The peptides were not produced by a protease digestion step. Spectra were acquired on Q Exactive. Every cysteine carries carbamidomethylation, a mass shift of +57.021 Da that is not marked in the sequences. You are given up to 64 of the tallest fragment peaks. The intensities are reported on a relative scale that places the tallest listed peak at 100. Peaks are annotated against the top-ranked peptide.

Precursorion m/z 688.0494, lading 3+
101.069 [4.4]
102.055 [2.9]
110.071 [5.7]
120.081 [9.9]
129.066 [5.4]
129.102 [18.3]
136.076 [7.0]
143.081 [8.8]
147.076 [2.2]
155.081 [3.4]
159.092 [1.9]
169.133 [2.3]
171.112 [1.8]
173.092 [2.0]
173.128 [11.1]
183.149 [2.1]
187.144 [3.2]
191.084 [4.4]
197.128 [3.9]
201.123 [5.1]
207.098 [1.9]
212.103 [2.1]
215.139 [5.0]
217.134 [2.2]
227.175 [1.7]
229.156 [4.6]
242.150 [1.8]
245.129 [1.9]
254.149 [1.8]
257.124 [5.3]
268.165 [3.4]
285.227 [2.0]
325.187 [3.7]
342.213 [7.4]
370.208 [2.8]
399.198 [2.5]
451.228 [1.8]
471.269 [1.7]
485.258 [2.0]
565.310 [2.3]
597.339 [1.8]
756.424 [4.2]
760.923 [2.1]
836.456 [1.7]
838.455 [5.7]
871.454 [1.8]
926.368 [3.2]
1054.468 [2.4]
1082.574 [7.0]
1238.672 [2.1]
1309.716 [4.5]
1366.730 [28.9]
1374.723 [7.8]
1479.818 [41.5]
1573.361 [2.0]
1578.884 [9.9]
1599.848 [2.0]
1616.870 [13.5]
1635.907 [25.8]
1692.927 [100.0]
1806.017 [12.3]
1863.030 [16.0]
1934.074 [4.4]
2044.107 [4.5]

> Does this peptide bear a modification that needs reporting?
No, none to report.

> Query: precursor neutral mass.
2061.126 Da = 3 × (m/z − 1.00728).

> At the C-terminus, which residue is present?
Glycine, i.e. G.

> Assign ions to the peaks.
  173.09 y2 +PG
  471.27 y5 +AAR
  838.46 y10
  1082.57 y12 +PF
  1238.67 y13 +R
  1309.72 y14 +A
  1366.73 y15 +G
  1479.82 y16 +L
  1578.88 y17 +V
  1635.91 y18 +G
  1692.93 y19 +G
  1806.02 y20 +L
  1863.03 y21 +G
  1934.07 y22 +A
  129.07 b2 +GA
  257.12 b4 +AG
  370.21 b5 +L
  155.08 y2-H2O
  565.31 b8-H2O
  101.07 a2
  342.21 a5
  143.08 int. AA
  171.11 int. GL
  212.10 int. PGG
  217.13 int. PF-CO
  242.15 int. AGL
  245.13 int. PF
  120.08 immonium F

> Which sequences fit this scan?
GAAGLGGVLGARPFPGGGVAARPG
ID confidence: firm, 99%

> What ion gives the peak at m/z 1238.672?
The identity of the m/z 1238.672 peak is y13: the last 13 residues (RPFPGGGVAARPG), charge 1+.

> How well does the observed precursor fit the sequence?
That is an error of +1.5 ppm, since the calculated m/z is 688.0483.

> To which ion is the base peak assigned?
Ion: y19. m/z: 1692.927. Corresponds to the last 19 residues (GGVLGARPFPGGGVAARPG), charge 1+.